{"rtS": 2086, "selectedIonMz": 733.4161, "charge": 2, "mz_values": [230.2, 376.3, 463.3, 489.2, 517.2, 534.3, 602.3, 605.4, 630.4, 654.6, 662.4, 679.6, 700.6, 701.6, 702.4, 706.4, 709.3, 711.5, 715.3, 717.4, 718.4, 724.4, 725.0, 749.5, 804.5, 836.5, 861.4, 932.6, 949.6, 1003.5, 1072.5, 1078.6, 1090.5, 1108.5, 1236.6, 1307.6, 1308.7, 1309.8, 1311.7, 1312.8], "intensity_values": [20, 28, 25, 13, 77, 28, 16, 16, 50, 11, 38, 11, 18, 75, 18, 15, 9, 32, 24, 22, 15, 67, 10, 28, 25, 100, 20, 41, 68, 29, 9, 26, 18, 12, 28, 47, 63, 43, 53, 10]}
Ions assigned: y1 +K[TMT6plex] at 376.3, y2 +S at 463.3, y3 +A at 534.3, y4 +A at 605.4, y5 +G at 662.4, y6 +S at 749.5, y7 +S at 836.5, y8 +I at 949.6, y9 +E at 1078.6, b3 +[TMT6plex]-GTE at 517.2, b4 +I at 630.4, b5 +S at 717.4, b6 +S at 804.5, b7 +G at 861.4, b8 +A at 932.6, b9 +A at 1003.5, b10 +S at 1090.5, b10-H2O at 1072.5, a3 at 489.2, a4 at 602.3, parent-H2O++ at 724.4
Possible sequences:
1) [TMT6plex]-GTEISSGAASK[TMT6plex] 99%
Bond coverage: 9 of 10
Organism: Homo sapiens
Precursor neutral mass: 1464.818 Da

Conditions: Sample: Homo sapiens. Conditions of this sample: fraction: 18. Protein cleavage by trypsin. MS instrument: Orbitrap Fusion Lumos | fragmentation: CID. Fragment tolerance: 0.5 m/z.